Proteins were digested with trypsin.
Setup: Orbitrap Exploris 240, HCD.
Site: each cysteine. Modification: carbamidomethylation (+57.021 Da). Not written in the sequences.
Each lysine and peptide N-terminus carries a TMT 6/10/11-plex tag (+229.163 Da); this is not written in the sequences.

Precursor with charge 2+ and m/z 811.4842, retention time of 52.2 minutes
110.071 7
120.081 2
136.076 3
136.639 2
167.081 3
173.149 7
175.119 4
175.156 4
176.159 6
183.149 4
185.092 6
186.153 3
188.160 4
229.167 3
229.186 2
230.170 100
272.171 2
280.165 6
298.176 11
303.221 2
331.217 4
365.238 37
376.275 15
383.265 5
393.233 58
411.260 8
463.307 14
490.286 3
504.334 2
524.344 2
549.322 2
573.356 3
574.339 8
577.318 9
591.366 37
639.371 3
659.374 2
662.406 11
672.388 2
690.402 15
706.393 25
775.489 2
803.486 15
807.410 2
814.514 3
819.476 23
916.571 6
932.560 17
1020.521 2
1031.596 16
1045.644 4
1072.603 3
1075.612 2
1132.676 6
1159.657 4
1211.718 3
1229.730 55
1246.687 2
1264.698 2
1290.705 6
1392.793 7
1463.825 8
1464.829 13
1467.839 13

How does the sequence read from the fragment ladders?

The precursor's neutral mass is 1620.954 Da, given m/z 811.4842 and charge 2+.

Starting from water plus a proton (19.018), the y series reads from the C-terminus:
y1 376.275: +357.257 = K(+229.16)
y2 463.307: +87.032 = S
y3 591.366: +128.059 = Q
y4 706.393: +115.027 = D
y5 819.476: +113.083 = L/I
y6 932.560: +113.084 = L/I
y7 1045.644: +113.084 = L/I
y8 1132.676: +87.032 = S
y9 1229.730: +97.054 = P
Interval from the last y ion to the full peptide (MH+): 392.23 = Y with the terminal +229.16

Starting from a proton (1.007), the b series reads from the N-terminus:
b1 393.233: +392.226 = Y with the terminal +229.16
b2 490.286: +97.053 = P
b3 577.318: +87.032 = S
b4 690.402: +113.084 = L/I
b5 803.486: +113.084 = L/I
b6 916.571: +113.085 = L/I
b7 1031.596: +115.025 = D
b8 1159.657: +128.061 = Q
b9 1246.687: +87.030 = S
MH+ minus water minus the last b ion: 357.26 = K(+229.16)

The peptide that matches is YPSIIIDQSK, with a calculated mass of 1620.949 Da. Telling L from I takes more than these masses.

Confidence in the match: 99%
Fragment assignments: 230.170 intact tag, 393.233 b1, 1229.730 y9, 365.238 a1, 591.366 y3, 706.393 y4, 819.476 y5, 932.560 y6, 1031.596 b7, 803.486 b5, 690.402 b4, 376.275 y1, 463.307 y2, 662.406 a4, 298.176 int. PSI, 577.318 b3, 574.339 y3-NH3, 411.260 int. PSII, 916.571 b6, 1132.676 y8, 280.165 int. PSI-H2O, 185.092 int. PS, 1045.644 y7, 1159.657 b8, 1211.718 y9-H2O, 639.371 int. PSIIID, 573.356 y3-H2O, 490.286 b2, 136.076 imm(Y), 167.081 int. PS-H2O, 1246.687 b9, 672.388 b4-H2O, 549.322 a3, 775.489 a5, 524.344 int. PSIII
Apparently also in the isolation window: TPYTDVNIVTIR/2 at m/z 810.96, with 175.119 y1, 807.410 b5, 814.514 y7, 1020.521 b7, 1290.705 y11